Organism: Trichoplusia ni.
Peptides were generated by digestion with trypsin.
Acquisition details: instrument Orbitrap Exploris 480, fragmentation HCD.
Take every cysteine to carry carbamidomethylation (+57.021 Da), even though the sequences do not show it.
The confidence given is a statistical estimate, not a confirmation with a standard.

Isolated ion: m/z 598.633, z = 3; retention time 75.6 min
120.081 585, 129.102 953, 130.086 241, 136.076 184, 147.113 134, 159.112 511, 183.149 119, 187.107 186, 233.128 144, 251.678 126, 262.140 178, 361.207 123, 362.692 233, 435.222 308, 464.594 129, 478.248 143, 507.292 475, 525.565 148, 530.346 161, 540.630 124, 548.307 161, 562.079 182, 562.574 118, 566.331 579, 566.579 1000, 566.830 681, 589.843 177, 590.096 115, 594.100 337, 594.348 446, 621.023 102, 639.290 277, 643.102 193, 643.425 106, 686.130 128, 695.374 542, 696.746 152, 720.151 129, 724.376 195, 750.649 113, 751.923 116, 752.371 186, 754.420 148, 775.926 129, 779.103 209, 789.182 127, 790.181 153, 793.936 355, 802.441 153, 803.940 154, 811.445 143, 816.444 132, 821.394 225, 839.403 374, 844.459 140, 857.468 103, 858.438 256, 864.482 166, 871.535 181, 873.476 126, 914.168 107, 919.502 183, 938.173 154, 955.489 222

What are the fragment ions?
immonium F 120.081, y1-H2O 129.102, y1-NH3 130.086, immonium Y 136.076, y1 147.113, y4 435.222, y8²⁺ 478.248, y5 548.307, b5 639.290, y6 695.374, a6 724.376, b6 752.371, b7-H2O 821.394, b7 839.403, y7 858.438, y8 955.489

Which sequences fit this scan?
- FDRGYISPYFINSSK, probability 0.99

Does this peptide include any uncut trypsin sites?
1 left uncut: after R3.

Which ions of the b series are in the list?
b5, b6 and b7.

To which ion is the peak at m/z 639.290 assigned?
The ion observed at m/z 639.290 is b5. It represents the first 5 residues (FDRGY), charge 1+.